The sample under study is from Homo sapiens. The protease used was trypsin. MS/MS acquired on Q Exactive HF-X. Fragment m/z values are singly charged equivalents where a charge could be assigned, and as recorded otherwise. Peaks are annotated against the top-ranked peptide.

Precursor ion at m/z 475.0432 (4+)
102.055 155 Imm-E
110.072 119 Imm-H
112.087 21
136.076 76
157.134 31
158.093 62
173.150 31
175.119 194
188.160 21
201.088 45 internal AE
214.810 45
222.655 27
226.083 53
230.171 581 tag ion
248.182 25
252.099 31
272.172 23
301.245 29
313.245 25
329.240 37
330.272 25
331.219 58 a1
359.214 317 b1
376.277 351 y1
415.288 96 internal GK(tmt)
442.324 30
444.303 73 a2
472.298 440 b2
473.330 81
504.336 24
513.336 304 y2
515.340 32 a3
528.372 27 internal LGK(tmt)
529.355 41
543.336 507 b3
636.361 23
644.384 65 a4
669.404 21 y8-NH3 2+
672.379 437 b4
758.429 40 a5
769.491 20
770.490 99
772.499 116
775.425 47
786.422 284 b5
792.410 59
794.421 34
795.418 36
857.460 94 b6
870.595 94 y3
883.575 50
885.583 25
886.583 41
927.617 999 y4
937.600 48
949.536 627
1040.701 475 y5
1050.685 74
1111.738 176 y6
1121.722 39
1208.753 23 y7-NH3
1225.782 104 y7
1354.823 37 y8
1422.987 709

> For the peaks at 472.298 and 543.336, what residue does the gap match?
Gap: 71.038 | Match: alanine (A) | Residue mass: 71.037

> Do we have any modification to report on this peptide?
Yes, the peptide has a TMT 6/10/11-plex tag on the N-terminus, a TMT 6/10/11-plex tag on K9 and a TMT 6/10/11-plex tag on K11.

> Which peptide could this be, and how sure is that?
1. (tmt)-EIAENALGK(tmt)HK(tmt), probability 99%

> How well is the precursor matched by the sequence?
A theoretical m/z of 475.0423 puts the error at +1.9 ppm.

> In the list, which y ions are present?
y1, y2, y3, y4, y5, y6, y7 and y8.